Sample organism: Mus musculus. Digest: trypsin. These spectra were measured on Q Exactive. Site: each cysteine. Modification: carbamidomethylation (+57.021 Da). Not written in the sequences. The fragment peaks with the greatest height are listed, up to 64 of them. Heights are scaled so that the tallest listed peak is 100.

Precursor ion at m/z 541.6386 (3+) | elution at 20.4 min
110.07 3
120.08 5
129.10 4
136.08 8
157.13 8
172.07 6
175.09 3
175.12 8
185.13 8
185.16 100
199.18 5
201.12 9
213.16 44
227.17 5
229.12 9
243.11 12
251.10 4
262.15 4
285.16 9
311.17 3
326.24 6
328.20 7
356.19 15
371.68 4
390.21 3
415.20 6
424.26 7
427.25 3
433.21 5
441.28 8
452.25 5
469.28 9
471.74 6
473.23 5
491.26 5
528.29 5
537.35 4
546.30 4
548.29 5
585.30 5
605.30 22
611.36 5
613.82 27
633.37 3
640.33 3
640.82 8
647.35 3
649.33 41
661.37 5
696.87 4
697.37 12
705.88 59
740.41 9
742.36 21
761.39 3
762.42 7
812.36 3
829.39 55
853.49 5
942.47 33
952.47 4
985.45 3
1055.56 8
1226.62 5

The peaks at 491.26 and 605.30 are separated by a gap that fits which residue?
Spacing 114.04 -> asparagine (N), residue mass 114.04.

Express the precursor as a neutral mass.
The neutral mass is 1621.894 Da, from (m/z − 1.00728) × 3.

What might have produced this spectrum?
1) VILAGNLLSHNTQSR (confidence 99%)

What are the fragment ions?
110.07 imm(H), 157.13 internal LA-CO, 172.07 internal GN, 175.12 y1+, 185.13 internal LA, 185.16 a2+, 199.18 internal IL-CO, 201.12 internal LS, 213.16 b2+, 227.17 internal IL, 243.11 internal AGN, 262.15 y2+, 285.16 internal GNL, 326.24 b3+, 356.19 internal LAGN, 371.68 y6++, 390.21 y3+, 415.20 y7++, 471.74 y8++, 491.26 y4+, 528.29 y9++, 585.30 y10++, 605.30 y5+, 613.82 y11++, 640.33 y12-H2O++, 640.82 y12-NH3++, 649.33 y12++, 696.87 y13-H2O++, 697.37 y13-NH3++, 705.88 y13++, 742.36 y6+, 762.42 y14++, 812.36 y7-NH3+, 829.39 y7+, 942.47 y8+, 1055.56 y9+, 1226.62 y11+

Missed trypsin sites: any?
None.

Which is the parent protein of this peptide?
DNA polymerase delta subunit 2 (Pold2, O35654), residues 241 to 255.

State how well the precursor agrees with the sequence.
Expected m/z 541.6373; deviation +2.4 ppm.